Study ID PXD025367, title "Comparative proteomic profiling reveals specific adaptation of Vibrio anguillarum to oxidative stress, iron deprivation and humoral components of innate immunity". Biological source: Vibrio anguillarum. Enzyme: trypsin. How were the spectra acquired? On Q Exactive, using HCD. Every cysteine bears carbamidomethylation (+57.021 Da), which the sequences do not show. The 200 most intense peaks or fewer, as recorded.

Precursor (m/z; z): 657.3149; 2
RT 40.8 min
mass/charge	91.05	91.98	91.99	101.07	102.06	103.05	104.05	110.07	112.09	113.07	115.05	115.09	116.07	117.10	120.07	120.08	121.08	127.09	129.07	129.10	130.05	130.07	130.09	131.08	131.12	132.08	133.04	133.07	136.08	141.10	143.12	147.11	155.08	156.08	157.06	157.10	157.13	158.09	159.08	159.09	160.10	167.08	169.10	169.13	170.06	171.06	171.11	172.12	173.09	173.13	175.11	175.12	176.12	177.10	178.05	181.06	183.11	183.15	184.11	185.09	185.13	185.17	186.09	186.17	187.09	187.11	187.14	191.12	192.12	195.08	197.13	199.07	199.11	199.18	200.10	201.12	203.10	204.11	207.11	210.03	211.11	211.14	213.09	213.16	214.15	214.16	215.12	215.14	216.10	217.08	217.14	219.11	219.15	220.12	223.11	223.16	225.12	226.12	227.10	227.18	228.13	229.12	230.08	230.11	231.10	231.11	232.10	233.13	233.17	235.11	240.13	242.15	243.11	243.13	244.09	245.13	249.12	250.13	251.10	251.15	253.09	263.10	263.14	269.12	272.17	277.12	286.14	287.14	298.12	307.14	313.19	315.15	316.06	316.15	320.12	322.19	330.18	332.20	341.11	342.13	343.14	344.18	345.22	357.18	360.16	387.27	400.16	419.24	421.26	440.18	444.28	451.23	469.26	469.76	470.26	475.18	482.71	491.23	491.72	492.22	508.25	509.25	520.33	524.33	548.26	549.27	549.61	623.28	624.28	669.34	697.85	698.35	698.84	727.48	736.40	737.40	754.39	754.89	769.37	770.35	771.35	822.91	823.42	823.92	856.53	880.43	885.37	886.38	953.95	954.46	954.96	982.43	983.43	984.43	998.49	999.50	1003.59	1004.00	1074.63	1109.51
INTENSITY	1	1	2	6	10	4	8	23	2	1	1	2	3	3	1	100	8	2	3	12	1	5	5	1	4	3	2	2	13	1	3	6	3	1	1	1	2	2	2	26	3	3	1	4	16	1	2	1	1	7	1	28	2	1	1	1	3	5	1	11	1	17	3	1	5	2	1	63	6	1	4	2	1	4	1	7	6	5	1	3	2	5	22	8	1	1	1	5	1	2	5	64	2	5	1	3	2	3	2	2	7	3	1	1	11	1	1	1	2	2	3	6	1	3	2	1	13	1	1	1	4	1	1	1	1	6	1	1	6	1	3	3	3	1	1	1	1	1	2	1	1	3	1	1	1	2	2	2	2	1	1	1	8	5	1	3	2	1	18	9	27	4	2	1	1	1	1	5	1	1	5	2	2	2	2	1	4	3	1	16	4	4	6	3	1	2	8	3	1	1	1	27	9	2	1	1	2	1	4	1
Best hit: AFIPDFN[+0.9840]GFER [firm]
Calculated mass: 1312.6088 Da; Precursor mass error: +4.9 ppm; Matched intensity: 52%; Cleavages seen: 8 of 10; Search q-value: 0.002; Precursor neutral mass: 1312.615 Da
Peak annotations: 120.08 imm(F), 219.11 b2, 191.12 a2, 175.12 y1, 982.43 y8, 508.25 y4, 213.09 int PD, 491.72 y8^2, 770.35 y6, 249.12 int FE-28, 185.09 int PD-28, 102.06 imm(E), 983.43 y8+i, 492.22 y8^2+i, 121.08 imm(F)+i, 885.37 y7, 277.12 int FE, 192.12 a2+i, 220.12 b2+i, 211.14 int IP, 183.15 int IP-28, 623.28 y5, 771.35 y6+i, 509.25 y4+i, 886.38 y7+i, 475.18 int PDFN[+0.9840], 112.09 imm(R-17), 235.11 int DF-28, 158.09 y1-17, 984.43 y8+2i, 482.71 y8-18^2, 176.12 y1+i, 360.16 int PDF, 287.14 y2-17, 548.26 y9^2, 491.23 y4-17, 624.28 y5+i, 263.10 int DF, 332.20 b3, 250.13 int FE-28+i, 320.12 int FN[+0.9840]G, 451.23 y3